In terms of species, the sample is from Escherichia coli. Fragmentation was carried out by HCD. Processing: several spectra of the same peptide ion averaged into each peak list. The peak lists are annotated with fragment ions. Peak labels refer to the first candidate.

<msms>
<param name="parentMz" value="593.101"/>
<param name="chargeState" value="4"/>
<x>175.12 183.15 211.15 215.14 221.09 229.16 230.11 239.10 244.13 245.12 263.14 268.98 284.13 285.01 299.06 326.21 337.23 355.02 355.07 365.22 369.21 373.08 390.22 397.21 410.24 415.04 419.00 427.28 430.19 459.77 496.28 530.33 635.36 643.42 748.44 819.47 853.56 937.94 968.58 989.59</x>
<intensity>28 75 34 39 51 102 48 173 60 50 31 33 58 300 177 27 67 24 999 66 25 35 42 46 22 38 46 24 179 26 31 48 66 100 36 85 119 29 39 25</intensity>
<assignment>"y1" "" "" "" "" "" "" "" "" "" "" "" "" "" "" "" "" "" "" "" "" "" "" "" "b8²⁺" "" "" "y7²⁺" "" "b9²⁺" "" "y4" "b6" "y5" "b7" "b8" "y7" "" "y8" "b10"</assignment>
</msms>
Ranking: {"AHILEALAVALAN[Deamidated]IDPIIELIR": "90%"}
PTMs: deamidation on N13 | Molecular formula: C109H185N27O31 | Share of listed intensity explained: 18% | Cleavages seen: 10 of 21 | Order taken from the database: A1-A6, L11-I14, P16-I17, E19-I21